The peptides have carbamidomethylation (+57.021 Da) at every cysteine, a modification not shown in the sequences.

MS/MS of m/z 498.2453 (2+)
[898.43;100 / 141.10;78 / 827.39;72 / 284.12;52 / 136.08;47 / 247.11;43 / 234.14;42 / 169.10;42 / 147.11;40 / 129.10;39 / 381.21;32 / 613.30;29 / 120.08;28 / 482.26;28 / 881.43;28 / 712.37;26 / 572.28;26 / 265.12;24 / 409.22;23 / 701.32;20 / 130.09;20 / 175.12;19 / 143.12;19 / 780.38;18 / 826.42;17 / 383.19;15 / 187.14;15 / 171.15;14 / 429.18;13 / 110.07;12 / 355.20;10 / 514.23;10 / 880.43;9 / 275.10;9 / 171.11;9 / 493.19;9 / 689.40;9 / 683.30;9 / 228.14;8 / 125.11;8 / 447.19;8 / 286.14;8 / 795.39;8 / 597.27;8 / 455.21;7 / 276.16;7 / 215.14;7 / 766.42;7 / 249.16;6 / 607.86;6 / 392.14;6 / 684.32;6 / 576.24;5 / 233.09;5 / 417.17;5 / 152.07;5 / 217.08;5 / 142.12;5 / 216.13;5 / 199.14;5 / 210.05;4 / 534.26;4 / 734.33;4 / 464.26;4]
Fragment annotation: 147.11 (y1); 234.14 (y2); 381.21 (y3); 482.26 (y4); 613.30 (y5); 712.37 (y6); 827.39 (y7); 898.43 (y8); 169.10 (b2); 284.12 (b3); 383.19 (b4); 514.23 (b5); 129.10 (y1-H2O); 130.09 (y1-NH3); 216.13 (y2-H2O); 880.43 (y8-H2O); 597.27 (b6-H2O); 141.10 (a2); 355.20 (a4); 233.09 (internal-MT); 286.14 (internal-ADV); 447.19 (internal-DVMT); 120.08 (imm. F)
ID: PADVMTFSK
Posterior probability: 99%
Intensity explained: 58%; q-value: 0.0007; Cleavage: one end was not made by the enzyme

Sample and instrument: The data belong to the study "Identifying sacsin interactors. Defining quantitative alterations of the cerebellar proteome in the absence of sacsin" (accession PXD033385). Organisms in this study: Homo sapiens and Mus musculus. Sample conditions: strain: C57BL/6; material: cerebellum; genotype: Sacs knockout; extract: whole tissue lysate (8 M urea); method: Orbitrap Exploris 480. Protein cleavage by trypsin. Fragmented by HCD.